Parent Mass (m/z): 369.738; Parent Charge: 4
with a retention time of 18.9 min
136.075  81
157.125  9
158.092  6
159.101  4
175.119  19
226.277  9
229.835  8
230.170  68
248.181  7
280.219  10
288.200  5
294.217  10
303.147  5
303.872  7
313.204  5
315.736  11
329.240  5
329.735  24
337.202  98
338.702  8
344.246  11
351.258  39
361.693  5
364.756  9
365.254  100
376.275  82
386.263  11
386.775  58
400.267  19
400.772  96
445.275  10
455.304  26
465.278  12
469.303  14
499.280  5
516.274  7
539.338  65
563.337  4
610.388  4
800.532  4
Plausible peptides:
  [TMT6plex]-K[TMT6plex]AAAHYK[TMT6plex] (confident)
Bonds covered: 6 of 6 | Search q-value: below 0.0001 | Species: Homo sapiens
Fragment ions:
- 376.275: y1
- 539.338: y2
- 338.702: y3++
- 294.217: b1++
- 329.735: b2++
- 365.254: b3++
- 800.532: b4
- 400.772: b4++
- 469.303: b5++
- 313.204: b5+++
- 136.075: Y immonium
- 230.170: cleaved tag

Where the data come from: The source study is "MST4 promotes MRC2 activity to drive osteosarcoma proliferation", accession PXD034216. Sample: Homo sapiens. Sample details: strain: SaOS-2; material: osteosarcoma cells; tmt mix: MST4 overexpression and empty vector control, three replicates each. The peptides result from digestion with trypsin. Fragmentation was carried out by HCD, with Orbitrap Fusion as the instrument.